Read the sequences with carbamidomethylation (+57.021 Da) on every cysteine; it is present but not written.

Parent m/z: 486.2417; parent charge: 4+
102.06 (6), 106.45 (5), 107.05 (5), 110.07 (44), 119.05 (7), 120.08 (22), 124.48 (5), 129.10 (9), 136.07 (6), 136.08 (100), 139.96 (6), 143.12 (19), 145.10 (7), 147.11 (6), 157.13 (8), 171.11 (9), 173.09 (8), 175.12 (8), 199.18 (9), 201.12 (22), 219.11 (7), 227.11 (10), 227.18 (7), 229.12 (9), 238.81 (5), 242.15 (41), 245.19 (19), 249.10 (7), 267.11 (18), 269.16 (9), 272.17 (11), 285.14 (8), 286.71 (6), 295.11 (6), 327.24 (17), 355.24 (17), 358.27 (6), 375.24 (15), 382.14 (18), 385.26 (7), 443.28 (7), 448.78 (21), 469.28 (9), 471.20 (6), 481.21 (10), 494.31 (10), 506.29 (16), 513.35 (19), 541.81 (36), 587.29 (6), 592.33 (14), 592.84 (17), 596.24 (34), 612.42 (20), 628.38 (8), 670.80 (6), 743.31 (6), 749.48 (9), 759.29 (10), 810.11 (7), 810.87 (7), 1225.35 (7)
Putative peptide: HEDVDYTADFHVKLPR
How sure: 99%
Runners-up: -
Mods: none; Calculated mass: 1940.9381 Da; Precursor error: -0.2 ppm; Backbone bonds with an ion: 14 of 15; Measured neutral mass: 1940.938 Da; Residues the ladder does not order: H1-E2
Matched peaks:
E immonium: 102.06
H immonium: 110.07
F immonium: 120.08
Y immonium: 136.08
internal TA-CO: 145.10
internal TA: 173.09
y1+: 175.12
b2-H2O+: 249.10
b2+: 267.11
y2+: 272.17
internal FH: 285.14
y6++: 375.24
b3+: 382.14
y3+: 385.26
y7++: 448.78
internal ADFH: 471.20
b4+: 481.21
y8++: 506.29
y4+: 513.35
y9++: 541.81
y10++: 592.33
y10++ isotope: 592.84
b5+: 596.24
y5+: 612.42
y6+: 749.48
b6+: 759.29

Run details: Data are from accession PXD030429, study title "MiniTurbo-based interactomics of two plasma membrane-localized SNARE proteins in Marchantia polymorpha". Species of origin: Marchantia polymorpha. For digestion, trypsin was used. The fragmentation method was HCD, and the measurements were made on Q Exactive.